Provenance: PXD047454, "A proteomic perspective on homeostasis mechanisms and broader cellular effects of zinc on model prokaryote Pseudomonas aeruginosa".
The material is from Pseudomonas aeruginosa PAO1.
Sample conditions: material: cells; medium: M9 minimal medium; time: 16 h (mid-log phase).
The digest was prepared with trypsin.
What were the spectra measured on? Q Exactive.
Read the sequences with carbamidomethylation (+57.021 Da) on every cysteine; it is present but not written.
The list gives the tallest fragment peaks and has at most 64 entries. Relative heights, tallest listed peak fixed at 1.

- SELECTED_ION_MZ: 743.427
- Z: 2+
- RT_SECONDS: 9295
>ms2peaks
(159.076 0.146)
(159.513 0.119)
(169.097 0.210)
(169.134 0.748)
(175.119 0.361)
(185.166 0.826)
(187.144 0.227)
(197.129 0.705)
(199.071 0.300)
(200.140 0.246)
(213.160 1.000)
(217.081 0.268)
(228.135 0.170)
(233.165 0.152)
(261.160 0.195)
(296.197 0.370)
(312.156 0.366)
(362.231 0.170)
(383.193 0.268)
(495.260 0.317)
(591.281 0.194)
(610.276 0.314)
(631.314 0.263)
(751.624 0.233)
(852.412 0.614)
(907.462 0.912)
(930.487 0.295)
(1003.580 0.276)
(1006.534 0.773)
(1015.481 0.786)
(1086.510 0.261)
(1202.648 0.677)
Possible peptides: {"VLAPVVYLAQAEGR": "strong, 90%"}
Mods: none
Matched intensity: 56%
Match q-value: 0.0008
Order not fixed by the main ion series: V1-L2, P4-V5, Y7-L8, A9-G13
Peak labels: 169.097 = int. AP; 169.134 = int. PV-CO; 175.119 = y1; 185.166 = a2; 197.129 = int. PV; 213.160 = b2; 296.197 = int. PVV; 495.260 = y9-NH3(2+); 631.314 = y6; 907.462 = y8; 1006.534 = y9; 1202.648 = y11